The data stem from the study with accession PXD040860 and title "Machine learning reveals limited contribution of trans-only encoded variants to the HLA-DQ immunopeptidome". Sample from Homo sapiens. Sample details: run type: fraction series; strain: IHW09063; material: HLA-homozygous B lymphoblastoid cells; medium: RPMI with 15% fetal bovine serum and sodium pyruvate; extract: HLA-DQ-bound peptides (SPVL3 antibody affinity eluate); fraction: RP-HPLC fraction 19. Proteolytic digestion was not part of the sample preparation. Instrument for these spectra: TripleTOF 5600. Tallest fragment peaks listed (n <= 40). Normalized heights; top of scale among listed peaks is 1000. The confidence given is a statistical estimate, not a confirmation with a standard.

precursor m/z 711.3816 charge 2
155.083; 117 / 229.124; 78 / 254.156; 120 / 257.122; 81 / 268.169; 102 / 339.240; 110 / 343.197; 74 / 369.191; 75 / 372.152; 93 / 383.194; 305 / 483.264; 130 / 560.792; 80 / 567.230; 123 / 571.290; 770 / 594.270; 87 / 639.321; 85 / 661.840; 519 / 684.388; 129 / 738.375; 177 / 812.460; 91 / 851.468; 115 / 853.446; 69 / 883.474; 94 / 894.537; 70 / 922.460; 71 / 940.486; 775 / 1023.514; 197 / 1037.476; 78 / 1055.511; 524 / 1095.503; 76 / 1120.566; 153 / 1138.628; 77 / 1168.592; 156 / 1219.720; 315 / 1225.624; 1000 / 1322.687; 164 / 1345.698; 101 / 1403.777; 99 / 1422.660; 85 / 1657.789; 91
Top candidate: VPGLDGAQIPRDPS
Certainty: near certain, 99%
Other possibilities: none in contention
Theoretical neutral mass: 1420.7310 Da
Mass error: +12.4 ppm
Share of listed intensity explained: 74%
Protein: Fatty acid synthase (FASN, P49327)
Protein positions: 1161-1174
Species: Homo sapiens
Neutral mass: 1420.749 Da
Order not fixed by the main ion series: P10-S14
Assignments:
PG internal: 155.083
LD internal: 229.124
b_3: 254.156
GAQ internal: 257.122
PGL internal: 268.169
PRD internal: 369.191
DGAQ internal: 372.152
PGLD internal: 383.194
y_5: 571.290
y_13(2+): 661.840
y_6: 684.388
b_8: 738.375
y_7: 812.460
b_9: 851.468
y_8: 883.474
y_9-H2O: 922.460
y_9: 940.486
y_10-H2O: 1037.476
y_10: 1055.511
y_11: 1168.592
y_12: 1225.624
y_13: 1322.687